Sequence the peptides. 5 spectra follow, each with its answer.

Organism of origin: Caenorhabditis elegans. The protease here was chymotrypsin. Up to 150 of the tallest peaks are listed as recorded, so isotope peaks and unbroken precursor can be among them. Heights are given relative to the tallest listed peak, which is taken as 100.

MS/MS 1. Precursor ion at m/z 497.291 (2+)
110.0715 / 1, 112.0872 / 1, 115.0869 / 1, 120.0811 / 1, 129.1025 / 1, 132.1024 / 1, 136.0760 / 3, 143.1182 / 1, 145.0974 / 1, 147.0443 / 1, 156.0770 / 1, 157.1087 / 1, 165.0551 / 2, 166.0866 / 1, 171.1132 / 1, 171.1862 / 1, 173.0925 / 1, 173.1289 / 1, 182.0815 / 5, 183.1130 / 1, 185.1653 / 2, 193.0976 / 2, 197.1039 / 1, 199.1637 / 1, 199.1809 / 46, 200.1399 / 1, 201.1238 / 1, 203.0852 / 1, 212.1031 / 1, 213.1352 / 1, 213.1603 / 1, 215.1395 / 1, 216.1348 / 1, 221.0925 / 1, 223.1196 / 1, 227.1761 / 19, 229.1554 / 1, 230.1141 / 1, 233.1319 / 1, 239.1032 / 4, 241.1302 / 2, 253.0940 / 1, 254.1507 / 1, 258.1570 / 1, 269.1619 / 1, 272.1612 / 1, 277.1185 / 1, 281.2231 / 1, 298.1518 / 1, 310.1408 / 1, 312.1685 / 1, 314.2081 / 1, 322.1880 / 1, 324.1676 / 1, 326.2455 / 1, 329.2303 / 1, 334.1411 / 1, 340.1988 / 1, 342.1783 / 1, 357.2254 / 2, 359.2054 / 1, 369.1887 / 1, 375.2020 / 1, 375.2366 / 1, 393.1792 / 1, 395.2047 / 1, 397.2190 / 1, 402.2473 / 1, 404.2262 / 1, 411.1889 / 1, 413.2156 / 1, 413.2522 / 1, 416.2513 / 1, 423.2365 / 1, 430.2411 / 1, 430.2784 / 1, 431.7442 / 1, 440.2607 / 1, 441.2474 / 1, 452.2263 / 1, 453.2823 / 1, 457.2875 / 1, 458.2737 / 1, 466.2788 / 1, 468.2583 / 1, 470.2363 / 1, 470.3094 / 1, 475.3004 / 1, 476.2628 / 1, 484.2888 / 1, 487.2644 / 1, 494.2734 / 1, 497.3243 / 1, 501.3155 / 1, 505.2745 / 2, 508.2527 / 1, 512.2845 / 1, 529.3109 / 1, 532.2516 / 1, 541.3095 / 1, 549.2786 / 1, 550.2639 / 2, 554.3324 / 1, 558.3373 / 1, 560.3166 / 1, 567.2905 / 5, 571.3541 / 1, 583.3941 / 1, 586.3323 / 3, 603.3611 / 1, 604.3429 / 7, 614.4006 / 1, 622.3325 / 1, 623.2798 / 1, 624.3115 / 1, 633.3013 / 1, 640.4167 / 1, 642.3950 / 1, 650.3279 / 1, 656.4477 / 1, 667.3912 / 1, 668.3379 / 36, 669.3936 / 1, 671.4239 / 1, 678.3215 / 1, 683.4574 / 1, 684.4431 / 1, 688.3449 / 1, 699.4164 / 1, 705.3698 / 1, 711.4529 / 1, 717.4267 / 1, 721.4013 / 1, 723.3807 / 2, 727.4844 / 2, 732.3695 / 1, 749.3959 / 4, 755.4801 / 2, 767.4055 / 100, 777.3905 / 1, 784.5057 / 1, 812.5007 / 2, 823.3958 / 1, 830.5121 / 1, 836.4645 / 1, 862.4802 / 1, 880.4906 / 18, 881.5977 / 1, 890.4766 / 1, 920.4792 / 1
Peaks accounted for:
  182.08 y1
  239.10 y2
  310.14 y3
  411.19 y4
  567.29 y5
  668.34 y6
  767.41 y7
  880.49 y8
  227.18 b2
  326.25 b3
  583.39 b5
  684.44 b6
  755.48 b7
  812.50 b8
  221.09 y2-H2O
  393.18 y4-H2O
  549.28 y5-H2O
  550.26 y5-NH3
  650.33 y6-H2O
  749.40 y7-H2O
  375.20 y7-H2O++
  862.48 y8-H2O
  431.74 y8-H2O++
  199.18 a2
  656.45 a6
  727.48 a7
  784.51 a8
  145.10 internal TA-CO
  173.09 internal TA
  173.13 internal VT-CO
  183.11 internal VT-H2O
  185.17 internal LV-CO
  201.12 internal VT
  212.10 internal TAG-H2O
  213.16 internal LV
  230.11 internal TAG
  258.16 internal TR
  314.21 internal LVT
  357.23 internal VTR
  359.21 internal TRT
  430.24 internal TRTA
  458.27 internal VTRT
  470.31 internal LVTR
  112.09 R-NH3 immonium
  136.08 Y immonium
Peptide: LLVTRTAGY (confidence 99%)
Share of listed intensity explained: 82%; Protein: ATP synthase F(0) complex subunit B2, mitochondrial (asb-2, Q19126); Location: 163-171

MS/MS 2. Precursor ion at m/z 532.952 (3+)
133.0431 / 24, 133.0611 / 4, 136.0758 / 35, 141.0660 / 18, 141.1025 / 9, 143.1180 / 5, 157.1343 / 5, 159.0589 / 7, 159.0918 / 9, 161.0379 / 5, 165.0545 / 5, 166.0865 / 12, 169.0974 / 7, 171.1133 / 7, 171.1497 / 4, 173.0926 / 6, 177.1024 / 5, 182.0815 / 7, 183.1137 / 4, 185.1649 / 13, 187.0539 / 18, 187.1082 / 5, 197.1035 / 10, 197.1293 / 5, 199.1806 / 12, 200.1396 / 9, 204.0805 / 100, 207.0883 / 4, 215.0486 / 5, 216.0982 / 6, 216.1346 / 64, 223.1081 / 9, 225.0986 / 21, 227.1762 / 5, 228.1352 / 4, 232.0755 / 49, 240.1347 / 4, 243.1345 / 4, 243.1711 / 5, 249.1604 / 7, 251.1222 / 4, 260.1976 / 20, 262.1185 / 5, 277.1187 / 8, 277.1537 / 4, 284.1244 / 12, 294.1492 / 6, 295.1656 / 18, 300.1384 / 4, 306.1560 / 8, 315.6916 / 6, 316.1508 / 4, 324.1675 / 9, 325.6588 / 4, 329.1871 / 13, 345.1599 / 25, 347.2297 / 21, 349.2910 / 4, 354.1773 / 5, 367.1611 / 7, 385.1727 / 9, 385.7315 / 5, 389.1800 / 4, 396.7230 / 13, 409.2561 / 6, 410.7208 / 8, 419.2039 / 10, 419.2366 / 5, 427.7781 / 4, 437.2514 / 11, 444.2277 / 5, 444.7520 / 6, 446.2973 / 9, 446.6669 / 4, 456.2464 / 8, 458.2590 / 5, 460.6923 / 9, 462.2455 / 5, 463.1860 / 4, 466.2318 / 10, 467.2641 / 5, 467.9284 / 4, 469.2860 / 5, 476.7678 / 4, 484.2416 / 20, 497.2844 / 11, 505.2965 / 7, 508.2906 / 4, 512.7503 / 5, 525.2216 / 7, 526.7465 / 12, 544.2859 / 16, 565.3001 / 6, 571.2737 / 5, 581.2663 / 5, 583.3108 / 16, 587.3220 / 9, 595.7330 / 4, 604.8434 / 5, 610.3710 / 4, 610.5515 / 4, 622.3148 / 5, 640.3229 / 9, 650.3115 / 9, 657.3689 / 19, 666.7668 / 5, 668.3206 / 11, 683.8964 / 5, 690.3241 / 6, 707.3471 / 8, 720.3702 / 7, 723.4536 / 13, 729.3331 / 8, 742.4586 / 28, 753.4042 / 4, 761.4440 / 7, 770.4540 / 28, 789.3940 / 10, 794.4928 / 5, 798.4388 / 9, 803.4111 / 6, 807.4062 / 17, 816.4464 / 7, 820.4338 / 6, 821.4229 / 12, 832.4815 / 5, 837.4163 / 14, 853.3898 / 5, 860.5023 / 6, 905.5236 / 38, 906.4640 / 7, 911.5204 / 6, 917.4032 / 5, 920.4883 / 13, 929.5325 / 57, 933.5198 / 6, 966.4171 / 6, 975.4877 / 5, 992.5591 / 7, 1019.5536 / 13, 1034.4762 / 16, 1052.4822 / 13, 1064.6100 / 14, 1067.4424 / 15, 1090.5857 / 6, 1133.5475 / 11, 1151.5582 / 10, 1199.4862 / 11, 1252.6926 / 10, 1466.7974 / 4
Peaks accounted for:
  260.20 y2
  347.23 y3
  446.30 y4
  761.44 y7
  832.48 y8
  929.53 y9
  1252.69 y12
  232.08 b2
  345.16 b3
  444.23 b4
  668.32 b6
  1052.48 b10
  526.75 b10++
  1151.56 b11
  243.17 y2-NH3
  911.52 y9-H2O
  650.31 b6-H2O
  325.66 b6-H2O++
  1034.48 b10-H2O
  1133.55 b11-H2O
  133.04 a1
  204.08 a2
  640.32 a6
  284.12 internal PAD
  306.16 internal HPA
  316.15 internal DTV
  324.17 internal VSH
  385.17 internal PADT
  437.25 internal IVSH
  484.24 internal PADTV
  583.31 internal PADTVV
Peptide: C[Carbamidomethyl]AIVSHPADTVVSKL (confidence 99%)
Share of listed intensity explained: 34%

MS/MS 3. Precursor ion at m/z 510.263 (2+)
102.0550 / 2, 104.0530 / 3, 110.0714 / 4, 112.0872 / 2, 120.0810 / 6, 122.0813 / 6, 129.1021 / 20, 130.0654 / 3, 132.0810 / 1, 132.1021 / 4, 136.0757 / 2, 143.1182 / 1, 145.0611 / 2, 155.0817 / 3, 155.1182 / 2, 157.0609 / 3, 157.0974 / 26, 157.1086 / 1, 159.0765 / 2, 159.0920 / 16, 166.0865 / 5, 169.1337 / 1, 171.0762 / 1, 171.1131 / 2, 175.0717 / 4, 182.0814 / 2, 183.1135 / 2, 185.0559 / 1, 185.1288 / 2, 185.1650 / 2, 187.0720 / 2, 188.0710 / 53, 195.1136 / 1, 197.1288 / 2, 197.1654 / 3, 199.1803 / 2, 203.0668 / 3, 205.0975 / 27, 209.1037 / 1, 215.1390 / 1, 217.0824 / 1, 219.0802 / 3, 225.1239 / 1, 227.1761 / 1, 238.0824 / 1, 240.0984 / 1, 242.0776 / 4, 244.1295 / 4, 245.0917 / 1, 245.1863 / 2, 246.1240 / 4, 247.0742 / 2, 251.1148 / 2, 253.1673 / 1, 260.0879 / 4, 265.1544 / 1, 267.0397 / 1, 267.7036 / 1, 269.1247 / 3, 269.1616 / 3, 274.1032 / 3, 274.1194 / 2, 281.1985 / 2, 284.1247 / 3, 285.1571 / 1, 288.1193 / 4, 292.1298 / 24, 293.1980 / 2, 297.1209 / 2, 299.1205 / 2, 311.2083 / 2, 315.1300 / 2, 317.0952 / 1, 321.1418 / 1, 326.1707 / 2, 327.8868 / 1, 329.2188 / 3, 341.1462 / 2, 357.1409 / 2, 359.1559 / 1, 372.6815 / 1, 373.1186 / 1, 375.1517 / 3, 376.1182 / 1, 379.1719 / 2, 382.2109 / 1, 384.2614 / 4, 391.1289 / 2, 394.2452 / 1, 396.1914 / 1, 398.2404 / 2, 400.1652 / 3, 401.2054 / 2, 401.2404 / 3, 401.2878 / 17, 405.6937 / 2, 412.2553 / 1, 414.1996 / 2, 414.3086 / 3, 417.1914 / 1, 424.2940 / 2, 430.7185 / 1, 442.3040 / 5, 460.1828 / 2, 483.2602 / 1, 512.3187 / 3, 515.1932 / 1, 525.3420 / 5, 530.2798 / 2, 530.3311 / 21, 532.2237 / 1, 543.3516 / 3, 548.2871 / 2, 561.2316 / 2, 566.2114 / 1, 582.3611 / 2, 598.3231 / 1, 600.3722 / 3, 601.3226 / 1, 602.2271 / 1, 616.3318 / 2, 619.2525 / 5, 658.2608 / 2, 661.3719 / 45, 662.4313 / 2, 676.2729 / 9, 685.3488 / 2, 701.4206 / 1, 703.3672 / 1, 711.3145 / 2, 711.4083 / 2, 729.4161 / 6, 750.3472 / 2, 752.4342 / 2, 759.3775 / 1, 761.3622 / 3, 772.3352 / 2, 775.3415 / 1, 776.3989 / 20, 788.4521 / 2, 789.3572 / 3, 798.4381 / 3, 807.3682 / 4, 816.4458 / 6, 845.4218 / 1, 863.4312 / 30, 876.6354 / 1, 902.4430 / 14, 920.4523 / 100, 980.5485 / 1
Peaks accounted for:
  132.10 y1
  245.19 y2
  401.29 y3
  530.33 y4
  661.37 y5
  776.40 y6
  863.43 y7
  920.45 y8
  157.10 b2
  244.13 b3
  359.16 b4
  775.34 b7
  227.18 y2-H2O
  384.26 y3-NH3
  512.32 y4-H2O
  759.38 y6-NH3
  845.42 y7-H2O
  902.44 y8-H2O
  341.15 b4-H2O
  379.17 b7-H2O++
  129.10 a2
  145.06 internal GS
  175.07 internal SD-CO
  185.06 internal SD-H2O
  203.07 internal SD
  219.08 internal DM-CO
  242.08 internal GSD-H2O
  247.07 internal DM
  260.09 internal GSD
  376.12 internal DME
  391.13 internal GSDM
  417.19 internal MER
  530.28 internal MERL
  102.06 E immonium
  104.05 M immonium
  112.09 R-NH3 immonium
Peptide: VGSDMERLL (confidence 99%)
Share of listed intensity explained: 49%; Protein: Coiled-coil domain-containing protein 51 (CELE_ZC477.3, H2KZ70); Location: 282-290

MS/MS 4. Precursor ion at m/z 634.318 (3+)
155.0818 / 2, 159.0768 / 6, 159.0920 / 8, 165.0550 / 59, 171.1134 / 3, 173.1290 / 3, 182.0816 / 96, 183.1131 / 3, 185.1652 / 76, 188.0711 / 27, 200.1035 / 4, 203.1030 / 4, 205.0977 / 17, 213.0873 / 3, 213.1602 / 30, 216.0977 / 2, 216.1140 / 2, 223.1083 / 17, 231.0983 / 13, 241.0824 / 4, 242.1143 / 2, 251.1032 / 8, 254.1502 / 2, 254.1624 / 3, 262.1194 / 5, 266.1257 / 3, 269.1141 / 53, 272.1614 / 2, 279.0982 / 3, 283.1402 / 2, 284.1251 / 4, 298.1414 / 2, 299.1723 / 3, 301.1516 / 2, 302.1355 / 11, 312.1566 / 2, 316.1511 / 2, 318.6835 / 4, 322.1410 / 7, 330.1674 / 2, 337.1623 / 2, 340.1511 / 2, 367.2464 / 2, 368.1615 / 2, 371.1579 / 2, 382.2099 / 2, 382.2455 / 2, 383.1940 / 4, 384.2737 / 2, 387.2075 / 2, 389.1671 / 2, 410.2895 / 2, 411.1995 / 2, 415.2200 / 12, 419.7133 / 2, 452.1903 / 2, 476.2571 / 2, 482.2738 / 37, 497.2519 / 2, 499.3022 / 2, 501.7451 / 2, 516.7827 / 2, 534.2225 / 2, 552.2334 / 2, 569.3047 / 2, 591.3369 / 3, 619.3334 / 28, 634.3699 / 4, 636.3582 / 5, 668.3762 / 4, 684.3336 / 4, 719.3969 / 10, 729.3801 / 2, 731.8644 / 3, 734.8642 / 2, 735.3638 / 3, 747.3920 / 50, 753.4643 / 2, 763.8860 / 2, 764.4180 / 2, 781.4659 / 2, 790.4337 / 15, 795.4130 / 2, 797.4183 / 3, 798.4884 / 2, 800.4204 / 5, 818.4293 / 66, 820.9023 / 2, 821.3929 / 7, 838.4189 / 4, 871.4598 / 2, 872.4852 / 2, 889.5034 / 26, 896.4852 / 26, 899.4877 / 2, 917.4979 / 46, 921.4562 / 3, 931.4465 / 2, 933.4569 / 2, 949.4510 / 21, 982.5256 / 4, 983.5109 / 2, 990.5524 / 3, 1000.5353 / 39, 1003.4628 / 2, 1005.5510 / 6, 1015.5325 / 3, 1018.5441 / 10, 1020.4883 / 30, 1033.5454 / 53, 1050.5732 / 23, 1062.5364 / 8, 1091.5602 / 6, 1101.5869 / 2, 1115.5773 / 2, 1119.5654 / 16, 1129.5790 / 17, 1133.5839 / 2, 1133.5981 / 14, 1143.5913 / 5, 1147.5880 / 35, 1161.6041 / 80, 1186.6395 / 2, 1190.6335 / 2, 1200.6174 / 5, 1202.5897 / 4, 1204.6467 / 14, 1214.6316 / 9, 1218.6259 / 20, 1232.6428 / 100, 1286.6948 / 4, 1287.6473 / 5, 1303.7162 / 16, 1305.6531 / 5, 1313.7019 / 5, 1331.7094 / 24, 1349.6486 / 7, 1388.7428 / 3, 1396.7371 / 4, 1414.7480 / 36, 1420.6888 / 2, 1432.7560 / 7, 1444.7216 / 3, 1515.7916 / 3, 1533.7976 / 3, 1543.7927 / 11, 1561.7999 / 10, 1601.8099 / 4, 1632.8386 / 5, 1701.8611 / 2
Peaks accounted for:
  182.08 y1
  269.11 y2
  340.15 y3
  213.16 b2
  415.22 b4
  668.38 b6
  781.47 b7
  896.49 b8
  1033.55 b9
  1161.60 b10
  1232.64 b11
  1331.71 b12
  1432.76 b13
  1561.80 b14
  1632.84 b15
  251.10 y2-H2O
  322.14 y3-H2O
  552.23 y5-H2O
  734.86 y13-H2O++
  735.36 y13-NH3++
  1015.53 b9-H2O
  1143.59 b10-H2O
  1214.63 b11-H2O
  1313.70 b12-H2O
  1414.75 b13-H2O
  1543.79 b14-H2O
  1701.86 b16-H2O
  185.17 a2
  753.46 a7
  1005.55 a9
  1204.65 a11
  1303.72 a12
  1533.80 a14
  159.08 internal AS
  171.11 internal AV
  200.10 internal QA
  203.10 internal TE-CO
  213.09 internal DP
  231.10 internal TE
  254.15 internal AVT-H2O
  254.16 internal PR
  266.13 internal HQ
  272.16 internal AVT
  284.13 internal TEA-H2O
  298.14 internal ISD-H2O
  299.17 internal QAV
  302.14 internal TEA
  312.16 internal VTE-H2O
  316.15 internal ISD
  330.17 internal VTE
  337.16 internal HQA
  367.25 internal PRI
  389.17 internal TEAS
  452.19 internal DHQA
  482.27 internal DPRI
  619.33 internal PRIDH
  747.39 internal PRIDHQ
Peptide: VISDPRIDHQAVTEASY (confidence 99%)
Share of listed intensity explained: 56%; Protein: Small ribosomal subunit protein uS2 (rps-0, P46769); Location: 123-139

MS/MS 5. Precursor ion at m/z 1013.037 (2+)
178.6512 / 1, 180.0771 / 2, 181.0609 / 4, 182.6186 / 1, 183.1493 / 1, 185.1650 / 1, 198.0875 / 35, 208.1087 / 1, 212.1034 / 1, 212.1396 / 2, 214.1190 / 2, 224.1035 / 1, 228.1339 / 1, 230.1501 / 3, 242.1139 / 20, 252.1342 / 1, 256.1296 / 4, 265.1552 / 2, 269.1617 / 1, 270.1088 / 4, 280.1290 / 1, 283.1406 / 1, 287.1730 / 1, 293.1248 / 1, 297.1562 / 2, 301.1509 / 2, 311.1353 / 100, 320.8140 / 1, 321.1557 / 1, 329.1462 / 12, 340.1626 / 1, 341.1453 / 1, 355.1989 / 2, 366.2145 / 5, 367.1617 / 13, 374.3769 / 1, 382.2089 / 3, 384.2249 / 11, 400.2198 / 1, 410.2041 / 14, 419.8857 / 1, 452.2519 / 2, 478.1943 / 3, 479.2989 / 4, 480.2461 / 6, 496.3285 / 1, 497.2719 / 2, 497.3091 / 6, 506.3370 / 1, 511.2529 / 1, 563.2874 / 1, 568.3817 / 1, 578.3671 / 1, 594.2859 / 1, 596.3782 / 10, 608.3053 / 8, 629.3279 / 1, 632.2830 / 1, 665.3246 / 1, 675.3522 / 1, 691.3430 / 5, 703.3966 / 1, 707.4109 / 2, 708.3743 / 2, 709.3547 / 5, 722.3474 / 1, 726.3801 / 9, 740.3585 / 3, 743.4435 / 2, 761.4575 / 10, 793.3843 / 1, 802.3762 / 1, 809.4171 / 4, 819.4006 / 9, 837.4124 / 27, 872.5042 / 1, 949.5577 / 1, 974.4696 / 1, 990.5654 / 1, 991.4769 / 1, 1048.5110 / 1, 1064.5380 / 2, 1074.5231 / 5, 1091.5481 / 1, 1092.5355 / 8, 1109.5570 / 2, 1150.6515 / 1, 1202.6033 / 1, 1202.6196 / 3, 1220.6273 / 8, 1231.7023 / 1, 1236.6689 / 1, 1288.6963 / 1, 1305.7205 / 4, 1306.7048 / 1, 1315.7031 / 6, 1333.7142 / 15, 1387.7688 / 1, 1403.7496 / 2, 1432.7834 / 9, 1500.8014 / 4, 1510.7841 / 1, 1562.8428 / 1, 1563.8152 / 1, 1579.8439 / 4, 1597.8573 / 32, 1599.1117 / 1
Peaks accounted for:
  265.16 y2
  506.34 y4
  761.46 y7
  990.57 y9
  1231.70 y11
  1403.75 y13
  1500.80 y14
  1597.86 y15
  242.11 b2
  329.15 b3
  743.44 y7-H2O
  1579.84 y15-H2O
  224.10 b2-H2O
  311.14 b3-H2O
  410.20 b4-H2O
  214.12 a2
  301.15 a3
  212.14 internal TK-H2O
  230.15 internal TK
  252.13 internal PPG
  256.13 internal PGT
  269.16 internal GTK-H2O
  270.11 internal PGD
  283.14 internal QPG
  287.17 internal GTK
  367.16 internal PPGD
  384.22 internal PGTK
  480.25 internal PPGDI
  497.31 internal PGTKI
  511.25 internal PGDIQ
  596.38 internal PGTKIV
  608.31 internal PPGDIQ
Peptide: [Acetyl]-AQSVPPGDIQTQPGTKIVF (confidence 99%)
Share of listed intensity explained: 54%